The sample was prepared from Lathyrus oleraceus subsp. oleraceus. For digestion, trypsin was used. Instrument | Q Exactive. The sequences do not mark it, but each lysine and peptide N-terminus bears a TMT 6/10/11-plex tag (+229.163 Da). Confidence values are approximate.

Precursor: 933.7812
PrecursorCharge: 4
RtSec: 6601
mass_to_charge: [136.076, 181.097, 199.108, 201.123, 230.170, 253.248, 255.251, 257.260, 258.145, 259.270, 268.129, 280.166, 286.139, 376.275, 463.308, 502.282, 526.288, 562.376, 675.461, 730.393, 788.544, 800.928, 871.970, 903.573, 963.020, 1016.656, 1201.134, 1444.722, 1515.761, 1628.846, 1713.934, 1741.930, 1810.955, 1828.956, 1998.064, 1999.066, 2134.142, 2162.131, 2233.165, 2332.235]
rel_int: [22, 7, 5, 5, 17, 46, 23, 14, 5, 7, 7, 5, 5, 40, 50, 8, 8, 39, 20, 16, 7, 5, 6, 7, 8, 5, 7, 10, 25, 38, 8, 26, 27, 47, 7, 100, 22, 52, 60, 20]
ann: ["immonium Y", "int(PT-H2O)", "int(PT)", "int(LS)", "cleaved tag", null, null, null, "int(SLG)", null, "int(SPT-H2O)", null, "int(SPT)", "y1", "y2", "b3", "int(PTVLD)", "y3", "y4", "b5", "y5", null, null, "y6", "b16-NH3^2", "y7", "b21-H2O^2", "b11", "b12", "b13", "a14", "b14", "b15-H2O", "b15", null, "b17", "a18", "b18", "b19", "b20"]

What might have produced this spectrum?
SGQIDSNELRDALLSLGYAVSPTVLDLLVSK
Certainty: 0.99
Lower-ranked matches: n/a

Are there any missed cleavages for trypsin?
1 (after R10).

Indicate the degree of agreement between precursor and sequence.
By calculation the m/z is 933.7763, which means an error of +5.2 ppm.